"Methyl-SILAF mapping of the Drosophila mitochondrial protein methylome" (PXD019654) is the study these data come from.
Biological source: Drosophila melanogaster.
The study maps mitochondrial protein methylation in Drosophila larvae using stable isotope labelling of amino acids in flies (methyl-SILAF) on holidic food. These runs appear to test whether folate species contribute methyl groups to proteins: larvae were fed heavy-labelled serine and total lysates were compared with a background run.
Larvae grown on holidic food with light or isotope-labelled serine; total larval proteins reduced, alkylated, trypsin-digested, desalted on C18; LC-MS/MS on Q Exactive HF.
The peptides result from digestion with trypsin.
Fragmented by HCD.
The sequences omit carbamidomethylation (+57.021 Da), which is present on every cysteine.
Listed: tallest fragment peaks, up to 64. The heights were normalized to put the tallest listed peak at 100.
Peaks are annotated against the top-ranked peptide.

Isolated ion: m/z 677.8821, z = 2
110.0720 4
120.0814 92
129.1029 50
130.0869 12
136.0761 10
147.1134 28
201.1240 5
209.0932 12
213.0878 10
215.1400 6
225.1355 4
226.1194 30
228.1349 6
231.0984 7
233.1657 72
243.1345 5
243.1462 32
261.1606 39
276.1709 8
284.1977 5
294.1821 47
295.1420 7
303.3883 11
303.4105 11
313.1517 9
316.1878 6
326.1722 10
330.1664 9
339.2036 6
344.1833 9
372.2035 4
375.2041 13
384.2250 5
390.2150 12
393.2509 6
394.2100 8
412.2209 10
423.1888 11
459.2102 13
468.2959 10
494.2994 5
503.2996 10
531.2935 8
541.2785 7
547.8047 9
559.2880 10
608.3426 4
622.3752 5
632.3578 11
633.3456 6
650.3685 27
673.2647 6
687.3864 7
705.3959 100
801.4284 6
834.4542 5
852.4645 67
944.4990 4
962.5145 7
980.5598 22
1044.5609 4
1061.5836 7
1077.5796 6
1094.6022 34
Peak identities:
147.1134 → y1 +K
294.1821 → y2 +F
393.2509 → y3 +V
494.2994 → y4 +T
608.3426 → y5 +N
705.3959 → y6 +P
852.4645 → y7 +F
980.5598 → y8 +K
1094.6022 → y9 +N
547.8047 → y9++
261.1606 → b2 +FL
375.2041 → b3 +N
503.2996 → b4 +K
650.3685 → b5 +F
962.5145 → b8 +PNT
1061.5836 → b9 +V
531.2935 → b9++
129.1029 → y1-H2O
130.0869 → y1-NH3
276.1709 → y2-H2O
687.3864 → y6-H2O
834.4542 → y7-H2O
1077.5796 → y9-NH3
632.3578 → b5-H2O
633.3456 → b5-NH3
944.4990 → b8-H2O
1044.5609 → b9-NH3
233.1657 → a2
622.3752 → a5
201.1240 → int(TV)
228.1349 → int(LN)
243.1462 → int(NK)
295.1420 → int(PNT-H2O)
313.1517 → int(PNT)
390.2150 → int(NKF)
412.2209 → int(PNTV)
559.2880 → int(PNTVF)
120.0814 → F immonium
Hits:
- FLNKFPNTVFK | 99%
Precursor mass error: +3.8 ppm
Share of listed intensity explained: 78%
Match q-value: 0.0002
Organism: Drosophila melanogaster
Neutral mass: 1353.750 Da
Residues whose order the peaks leave open: F1-L2